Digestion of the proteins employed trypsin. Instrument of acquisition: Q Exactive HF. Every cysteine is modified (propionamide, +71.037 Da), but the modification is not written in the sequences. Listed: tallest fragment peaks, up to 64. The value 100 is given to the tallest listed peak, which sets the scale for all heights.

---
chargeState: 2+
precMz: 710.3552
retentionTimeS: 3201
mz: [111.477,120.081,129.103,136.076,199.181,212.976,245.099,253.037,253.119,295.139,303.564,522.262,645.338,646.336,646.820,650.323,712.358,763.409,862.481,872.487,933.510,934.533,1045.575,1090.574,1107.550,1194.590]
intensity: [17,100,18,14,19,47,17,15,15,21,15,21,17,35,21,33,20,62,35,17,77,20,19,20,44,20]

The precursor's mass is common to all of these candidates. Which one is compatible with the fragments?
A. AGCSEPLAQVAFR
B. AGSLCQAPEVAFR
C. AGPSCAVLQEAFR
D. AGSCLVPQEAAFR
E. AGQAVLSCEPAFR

C - AGPSCAVLQEAFR.

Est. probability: 99%
Peaks accounted for: 120.081 is imm(F), 933.510 is y8, 763.409 is y6, 1107.550 is y9, 646.336 is y11^2, 862.481 is y7, 650.323 is y5, 295.139 is b4-H2O, 522.262 is y4, 1194.590 is y10